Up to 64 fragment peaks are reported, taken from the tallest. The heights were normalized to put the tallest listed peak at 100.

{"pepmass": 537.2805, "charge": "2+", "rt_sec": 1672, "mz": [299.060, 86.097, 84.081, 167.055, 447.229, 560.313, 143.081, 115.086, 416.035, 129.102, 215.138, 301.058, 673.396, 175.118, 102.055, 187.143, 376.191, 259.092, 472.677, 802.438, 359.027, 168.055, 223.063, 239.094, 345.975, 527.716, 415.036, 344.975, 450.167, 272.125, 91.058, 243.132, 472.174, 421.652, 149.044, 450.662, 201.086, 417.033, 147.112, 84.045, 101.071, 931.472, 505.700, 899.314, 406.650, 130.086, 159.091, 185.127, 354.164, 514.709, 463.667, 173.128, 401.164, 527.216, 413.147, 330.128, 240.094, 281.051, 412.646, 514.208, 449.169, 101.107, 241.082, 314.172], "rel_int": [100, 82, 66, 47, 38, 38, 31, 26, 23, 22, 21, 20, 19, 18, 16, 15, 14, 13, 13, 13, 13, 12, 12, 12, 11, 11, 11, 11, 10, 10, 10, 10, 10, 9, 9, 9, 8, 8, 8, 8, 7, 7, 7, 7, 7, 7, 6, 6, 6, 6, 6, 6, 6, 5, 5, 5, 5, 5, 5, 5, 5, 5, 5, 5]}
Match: AAEELLASNR, 99%
Modifications: none; Molecular formula: C44H76N14O17; Calculated monoisotopic mass: 1072.5513 Da; Intensity explained: 34%; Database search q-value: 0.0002; From protein: Putative Outer membrane efflux protein (NITMOv2_3577, A0A0K2GGL0); Position in protein: 236-245; Species: Nitrospira moscoviensis; Precursor neutral mass: 1072.546 Da; Stretches of unproven order: S8-N9
Peak identities: 175.118 (y1) | 376.191 (y3) | 447.229 (y4) | 560.313 (y5) | 673.396 (y6) | 802.438 (y7) | 931.472 (y8) | 143.081 (b2) | 272.125 (b3) | 401.164 (b4) | 115.086 (a2) | 330.128 (internal AEE) | 84.045 (imm. E-H2O) | 86.097 (imm. L/I) | 102.055 (imm. E)

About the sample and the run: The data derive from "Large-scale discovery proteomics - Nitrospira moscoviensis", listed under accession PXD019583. Sample organism: Nitrospira moscoviensis. The protease used was trypsin. The measurements were made on Q Exactive.